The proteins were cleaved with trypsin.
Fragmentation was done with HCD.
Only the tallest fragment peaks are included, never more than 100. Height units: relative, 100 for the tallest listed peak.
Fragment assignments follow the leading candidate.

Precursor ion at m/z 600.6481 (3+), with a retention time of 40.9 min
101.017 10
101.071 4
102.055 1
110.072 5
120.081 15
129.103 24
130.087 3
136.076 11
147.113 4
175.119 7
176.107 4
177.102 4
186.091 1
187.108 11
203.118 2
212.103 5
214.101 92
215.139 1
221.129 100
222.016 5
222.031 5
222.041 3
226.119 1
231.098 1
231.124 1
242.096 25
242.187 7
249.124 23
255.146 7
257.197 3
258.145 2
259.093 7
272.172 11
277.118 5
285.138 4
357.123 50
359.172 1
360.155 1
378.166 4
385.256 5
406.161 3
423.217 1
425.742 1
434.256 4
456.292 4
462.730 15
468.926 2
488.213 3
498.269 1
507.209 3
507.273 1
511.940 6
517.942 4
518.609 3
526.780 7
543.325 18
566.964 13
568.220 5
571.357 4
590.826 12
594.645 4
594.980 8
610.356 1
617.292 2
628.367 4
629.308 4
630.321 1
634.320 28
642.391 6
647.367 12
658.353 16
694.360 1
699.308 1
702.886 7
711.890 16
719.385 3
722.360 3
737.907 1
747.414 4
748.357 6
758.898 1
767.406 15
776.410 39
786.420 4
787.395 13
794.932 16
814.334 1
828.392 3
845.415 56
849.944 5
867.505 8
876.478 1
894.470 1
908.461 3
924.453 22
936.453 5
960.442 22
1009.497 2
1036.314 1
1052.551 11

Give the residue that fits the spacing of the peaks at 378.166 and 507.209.
Gap of 129.043 observed, consistent with residue mass 129.043 for glutamate (E).

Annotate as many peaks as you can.
y1 175.119, y2 272.172, y3 385.256, y4 456.292, y5 543.325, y6 658.353, y7 787.395, y8 924.453, y8++ 462.730, y9 1052.551, y9++ 526.780, y10++ 590.826, y11++ 647.367, y12++ 711.890, y13++ 776.410, y13+++ 517.942, y14++ 849.944, y14+++ 566.964, b2 249.124, b3 378.166, b4 507.209, b7 876.478, b8++ 507.273, b10++ 629.308, y2-NH3 255.146, y12-H2O++ 702.886, y13-H2O++ 767.406, b3-H2O 360.155, b8-H2O++ 498.269, a2 221.129, precursor-H2O+++ 594.645, internal EE-CO 231.098, internal LK 242.187, internal KK 257.197, internal EE 259.093, internal FE 277.118, internal FEE 406.161, immonium E 102.055, immonium H 110.072, immonium F 120.081, precursor-H2O+++ isotope 594.980

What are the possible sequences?
TFEELKKHEDSAIPR
Confidence: confident